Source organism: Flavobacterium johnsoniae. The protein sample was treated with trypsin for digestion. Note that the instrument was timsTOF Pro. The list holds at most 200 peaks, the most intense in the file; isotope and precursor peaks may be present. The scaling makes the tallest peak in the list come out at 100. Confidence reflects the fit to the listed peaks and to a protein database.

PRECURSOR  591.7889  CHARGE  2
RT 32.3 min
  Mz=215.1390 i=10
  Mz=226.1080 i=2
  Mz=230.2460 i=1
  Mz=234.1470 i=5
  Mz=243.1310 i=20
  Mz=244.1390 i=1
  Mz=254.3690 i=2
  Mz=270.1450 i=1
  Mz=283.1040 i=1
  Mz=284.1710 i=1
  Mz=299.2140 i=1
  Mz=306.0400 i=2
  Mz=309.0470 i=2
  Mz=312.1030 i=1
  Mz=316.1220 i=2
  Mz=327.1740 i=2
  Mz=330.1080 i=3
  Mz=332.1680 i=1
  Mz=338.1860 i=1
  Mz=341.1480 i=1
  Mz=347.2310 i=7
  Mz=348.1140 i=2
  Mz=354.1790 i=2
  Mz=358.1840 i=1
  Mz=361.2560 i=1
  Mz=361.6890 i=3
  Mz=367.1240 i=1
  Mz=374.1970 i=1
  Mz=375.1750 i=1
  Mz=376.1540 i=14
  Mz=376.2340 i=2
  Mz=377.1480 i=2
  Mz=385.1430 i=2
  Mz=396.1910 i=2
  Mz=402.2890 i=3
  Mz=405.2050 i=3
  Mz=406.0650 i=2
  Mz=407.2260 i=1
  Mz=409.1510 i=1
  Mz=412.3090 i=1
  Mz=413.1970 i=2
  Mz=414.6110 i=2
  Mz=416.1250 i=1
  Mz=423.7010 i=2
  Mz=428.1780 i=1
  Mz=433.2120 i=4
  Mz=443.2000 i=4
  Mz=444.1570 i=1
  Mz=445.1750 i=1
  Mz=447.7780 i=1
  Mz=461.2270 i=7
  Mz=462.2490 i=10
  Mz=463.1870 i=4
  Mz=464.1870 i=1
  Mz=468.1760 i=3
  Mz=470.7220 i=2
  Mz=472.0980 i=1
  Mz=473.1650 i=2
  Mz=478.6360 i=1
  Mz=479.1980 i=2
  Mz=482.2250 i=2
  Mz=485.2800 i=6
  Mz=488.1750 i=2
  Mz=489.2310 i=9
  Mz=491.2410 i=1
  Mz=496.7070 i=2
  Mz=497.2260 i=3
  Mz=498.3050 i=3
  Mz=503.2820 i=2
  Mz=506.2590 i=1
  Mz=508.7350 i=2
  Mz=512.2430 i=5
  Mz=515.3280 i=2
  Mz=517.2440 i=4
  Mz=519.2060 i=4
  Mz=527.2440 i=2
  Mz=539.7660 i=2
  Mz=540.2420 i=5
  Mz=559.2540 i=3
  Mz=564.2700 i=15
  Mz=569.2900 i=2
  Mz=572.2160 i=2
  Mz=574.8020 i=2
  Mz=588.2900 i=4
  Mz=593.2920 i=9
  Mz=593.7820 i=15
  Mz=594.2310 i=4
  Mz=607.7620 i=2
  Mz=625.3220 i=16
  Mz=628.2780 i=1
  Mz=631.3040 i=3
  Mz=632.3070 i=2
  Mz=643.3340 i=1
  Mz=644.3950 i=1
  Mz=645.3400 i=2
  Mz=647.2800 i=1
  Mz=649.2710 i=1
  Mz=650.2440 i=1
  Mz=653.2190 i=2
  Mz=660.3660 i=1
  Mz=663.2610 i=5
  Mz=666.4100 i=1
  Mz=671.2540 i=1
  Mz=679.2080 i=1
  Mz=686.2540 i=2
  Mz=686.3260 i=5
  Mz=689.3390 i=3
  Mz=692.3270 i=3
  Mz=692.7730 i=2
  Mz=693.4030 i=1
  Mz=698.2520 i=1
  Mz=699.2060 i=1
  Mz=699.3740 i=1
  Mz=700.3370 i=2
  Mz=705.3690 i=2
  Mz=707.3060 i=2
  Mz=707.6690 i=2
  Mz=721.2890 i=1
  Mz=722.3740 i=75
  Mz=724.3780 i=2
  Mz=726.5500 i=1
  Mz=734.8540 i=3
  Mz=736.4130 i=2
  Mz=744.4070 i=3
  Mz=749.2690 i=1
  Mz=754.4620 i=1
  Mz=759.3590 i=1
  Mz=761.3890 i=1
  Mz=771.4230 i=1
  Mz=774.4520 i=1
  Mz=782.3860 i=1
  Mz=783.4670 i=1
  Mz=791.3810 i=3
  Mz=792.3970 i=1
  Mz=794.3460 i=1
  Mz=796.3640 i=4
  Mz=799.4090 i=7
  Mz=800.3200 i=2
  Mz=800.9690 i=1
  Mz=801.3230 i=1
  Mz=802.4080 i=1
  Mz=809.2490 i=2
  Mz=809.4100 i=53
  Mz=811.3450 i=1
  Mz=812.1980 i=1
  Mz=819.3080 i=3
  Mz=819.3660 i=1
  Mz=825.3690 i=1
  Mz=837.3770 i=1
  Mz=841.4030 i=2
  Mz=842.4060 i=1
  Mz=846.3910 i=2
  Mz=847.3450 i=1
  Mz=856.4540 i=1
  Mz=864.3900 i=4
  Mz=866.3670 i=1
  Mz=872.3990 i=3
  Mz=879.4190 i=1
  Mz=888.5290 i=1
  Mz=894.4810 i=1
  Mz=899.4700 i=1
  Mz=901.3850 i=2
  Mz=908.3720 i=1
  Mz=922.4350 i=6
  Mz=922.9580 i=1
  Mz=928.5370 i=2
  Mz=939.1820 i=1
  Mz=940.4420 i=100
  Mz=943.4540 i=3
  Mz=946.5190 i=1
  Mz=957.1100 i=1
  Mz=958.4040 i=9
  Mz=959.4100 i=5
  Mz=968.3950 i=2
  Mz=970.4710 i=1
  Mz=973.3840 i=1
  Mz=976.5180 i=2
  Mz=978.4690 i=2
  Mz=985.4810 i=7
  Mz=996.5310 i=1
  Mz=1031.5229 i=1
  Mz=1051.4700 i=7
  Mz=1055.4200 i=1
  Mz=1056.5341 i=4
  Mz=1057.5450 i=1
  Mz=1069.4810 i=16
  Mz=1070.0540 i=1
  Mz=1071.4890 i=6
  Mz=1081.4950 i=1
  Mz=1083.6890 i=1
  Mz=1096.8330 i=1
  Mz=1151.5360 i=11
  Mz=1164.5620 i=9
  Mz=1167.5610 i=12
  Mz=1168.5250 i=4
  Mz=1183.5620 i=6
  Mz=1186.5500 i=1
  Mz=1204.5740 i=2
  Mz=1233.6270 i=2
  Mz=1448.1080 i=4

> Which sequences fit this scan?
LEMSPYDLSK
Conf.: very high

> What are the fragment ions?
- 940.44: y8
- 722.37: y6
- 809.41: y7
- 243.13: b2
- 1069.48: y9
- 625.32: y5
- 215.14: a2
- 462.25: y4
- 489.23: int. PYDL
- 1051.47: y9-H2O
- 347.23: y3
- 922.44: y8-H2O
- 540.24: b5-H2O
- 234.15: y2
- 443.20: b4-H2O
- 361.69: y6++
- 791.38: y7-H2O
- 405.21: y7++
- 470.72: y8++
- 479.20: int. MSPY
- 445.18: int. EMSP

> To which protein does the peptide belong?
Translation initiation factor IF-1 (infA, A5FN00), residues 55 to 64.